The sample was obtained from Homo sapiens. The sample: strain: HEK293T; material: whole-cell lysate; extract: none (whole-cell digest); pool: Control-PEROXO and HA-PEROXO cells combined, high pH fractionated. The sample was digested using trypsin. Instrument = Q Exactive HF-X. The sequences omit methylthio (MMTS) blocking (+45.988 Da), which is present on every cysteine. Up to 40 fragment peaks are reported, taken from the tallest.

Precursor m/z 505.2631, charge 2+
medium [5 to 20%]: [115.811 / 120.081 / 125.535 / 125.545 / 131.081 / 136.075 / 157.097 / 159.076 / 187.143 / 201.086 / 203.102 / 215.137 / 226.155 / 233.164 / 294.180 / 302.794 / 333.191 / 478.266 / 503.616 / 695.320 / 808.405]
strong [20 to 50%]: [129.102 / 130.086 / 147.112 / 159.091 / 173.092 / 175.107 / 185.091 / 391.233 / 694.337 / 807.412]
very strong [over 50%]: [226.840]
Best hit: TTLSESPFK
Certainty: high
Elemental formula: C45H72N10O16; Monoisotopic mass: 1008.5128 Da; Bonds covered: 6 of 8; Observed mass: 1008.512 Da
Fragment annotation: 130.09 -> y1-NH3, 694.34 -> y6, 175.11 -> a2, 391.23 -> y3, 147.11 -> y1, 129.10 -> y1-H2O, 185.09 -> b2-H2O, 203.10 -> b2, 294.18 -> y2, 478.27 -> y4, 120.08 -> immonium F